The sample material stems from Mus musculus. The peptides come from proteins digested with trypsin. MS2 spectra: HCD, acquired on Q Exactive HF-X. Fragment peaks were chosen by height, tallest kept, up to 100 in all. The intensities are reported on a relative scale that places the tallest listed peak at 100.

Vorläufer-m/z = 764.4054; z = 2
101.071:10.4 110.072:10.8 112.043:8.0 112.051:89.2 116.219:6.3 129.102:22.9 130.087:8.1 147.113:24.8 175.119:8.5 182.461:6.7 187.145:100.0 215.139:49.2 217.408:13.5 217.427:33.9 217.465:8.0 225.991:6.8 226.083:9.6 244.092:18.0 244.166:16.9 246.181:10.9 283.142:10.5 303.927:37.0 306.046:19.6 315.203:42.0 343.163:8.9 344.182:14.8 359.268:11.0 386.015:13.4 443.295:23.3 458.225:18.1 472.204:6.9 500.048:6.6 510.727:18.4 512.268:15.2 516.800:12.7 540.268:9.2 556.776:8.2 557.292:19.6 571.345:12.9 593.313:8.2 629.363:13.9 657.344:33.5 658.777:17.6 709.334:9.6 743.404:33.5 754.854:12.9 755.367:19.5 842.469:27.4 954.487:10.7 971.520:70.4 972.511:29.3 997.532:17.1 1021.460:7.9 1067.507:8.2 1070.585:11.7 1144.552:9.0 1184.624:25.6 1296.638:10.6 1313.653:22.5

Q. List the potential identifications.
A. TLENVEVNGEKPAK
Confidence: 99%

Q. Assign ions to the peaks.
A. y1-18 129.102 | y1-17 130.087 | y1 147.113 | a2 187.145 | b2 215.139 | EN-18 internal 226.083 | EN internal 244.092 | y3 315.203 | ENV internal 343.163 | b3 344.182 | y4 443.295 | b4 458.225 | ENVE internal 472.204 | b5-17 540.268 | b5 557.292 | y6 629.363 | y12^2 657.344 | y7 743.404 | y8 842.469 | y9-17 954.487 | y9 971.520 | b10-18 1067.507 | y10 1070.585 | y11 1184.624 | y12-17 1296.638

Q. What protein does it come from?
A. Peptidyl-prolyl cis-trans isomerase D (Ppid, Q9CR16), residues 161 to 174.

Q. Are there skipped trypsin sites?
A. Count: 0.

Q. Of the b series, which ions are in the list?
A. b2, b3, b4 and b5.